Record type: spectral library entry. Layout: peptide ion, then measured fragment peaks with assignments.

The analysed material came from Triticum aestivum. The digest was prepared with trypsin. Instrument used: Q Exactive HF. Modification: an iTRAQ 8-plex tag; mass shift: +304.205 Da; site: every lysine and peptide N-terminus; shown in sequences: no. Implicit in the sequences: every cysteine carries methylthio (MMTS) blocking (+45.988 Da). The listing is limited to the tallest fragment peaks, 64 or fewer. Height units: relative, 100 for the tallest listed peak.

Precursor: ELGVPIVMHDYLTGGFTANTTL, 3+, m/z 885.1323
110.071=35.8% (immonium H)
132.101=5.8% (y1)
139.086=5.8%
157.097=6.8% (internal GV)
173.092=8.3% (internal TA)
175.107=7.2% (internal TT-CO)
183.149=6.3% (internal PI-CO)
185.092=19.7% (internal TT-H2O)
198.087=11.6% (internal NT-H2O)
201.183=9.8%
203.102=10.9% (internal TT)
203.183=5.7%
205.190=6.2%
211.144=11.0% (internal PI)
215.139=6.5% (y2-H2O)
216.098=22.0% (internal NT)
231.113=5.6% (internal VM)
233.149=23.2% (y2)
253.092=15.8% (internal HD)
269.106=5.4% (internal MH)
272.124=4.8%
287.135=5.5% (internal TAN)
288.135=5.8%
298.175=10.3%
299.134=6.7%
310.212=7.0% (internal VPI)
345.155=4.9%
384.133=15.3% (internal MHD)
400.741=6.8%
406.256=4.9% (a1)
416.155=6.7% (internal HDY)
434.250=36.5% (b1)
483.200=7.3% (internal VMHD)
547.334=14.8% (b2)
604.355=56.2% (b3)
640.865=6.6% (b9^2)
641.366=7.3% (b9^2 isotope)
675.429=27.4% (a4)
693.337=14.8% (internal PIVMHD)
698.380=57.0% (b10^2)
702.422=6.1%
703.424=100.0% (b4)
765.913=9.6%
766.417=10.9%
779.912=33.5% (b11^2)
822.453=8.6%
836.454=19.0% (b12^2)
857.406=5.3%
877.973=18.1% (b13-H2O^2)
886.980=5.5% (b13^2)
906.980=6.6%
913.559=32.2% (b6)
915.483=5.7% (b14^2)
943.999=22.0% (b15^2)
974.434=5.8%
1003.529=10.0%
1012.628=29.2% (b7)
1017.540=10.7% (b16^2)
1059.055=12.8% (b17-H2O^2)
1068.554=5.4%
1095.070=4.9%
1143.671=25.7% (b8)
1175.500=6.2%
1184.568=6.5%
ID confidence: 0.99